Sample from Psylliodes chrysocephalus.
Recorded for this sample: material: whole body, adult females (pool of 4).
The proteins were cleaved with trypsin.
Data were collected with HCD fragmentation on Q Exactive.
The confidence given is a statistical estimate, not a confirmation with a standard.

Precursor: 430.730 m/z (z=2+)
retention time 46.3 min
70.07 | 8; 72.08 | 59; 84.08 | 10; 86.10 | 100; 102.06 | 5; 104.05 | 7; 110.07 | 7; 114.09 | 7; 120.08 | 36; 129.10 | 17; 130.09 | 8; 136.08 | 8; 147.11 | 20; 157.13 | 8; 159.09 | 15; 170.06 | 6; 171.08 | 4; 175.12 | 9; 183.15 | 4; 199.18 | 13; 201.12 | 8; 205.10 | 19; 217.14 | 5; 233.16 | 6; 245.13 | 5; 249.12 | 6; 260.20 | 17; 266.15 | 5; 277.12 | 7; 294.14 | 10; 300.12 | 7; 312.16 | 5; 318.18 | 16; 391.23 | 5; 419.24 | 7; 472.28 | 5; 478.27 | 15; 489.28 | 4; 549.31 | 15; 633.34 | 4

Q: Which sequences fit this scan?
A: (-17.03)-QTVASMLK
Est. probability: 99%

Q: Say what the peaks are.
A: 72.08: imm V, 84.08: imm K-NH3, 86.10: imm L/I, 104.05: imm M, 129.10: y_1-H2O, 130.09: y_1-NH3, 147.11: y_1, 201.12: TV internal, 217.14: ML-CO internal, 245.13: ML internal, 260.20: y_2, 266.15: y_5-H2O^2, 294.14: b_3-H2O, 312.16: b_3, 391.23: y_3, 478.27: y_4, 549.31: y_5

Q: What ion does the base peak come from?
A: Assignment for m/z 86.10: imm L/I, i.e. the immonium ion of leucine or isoleucine.

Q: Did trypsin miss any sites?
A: No.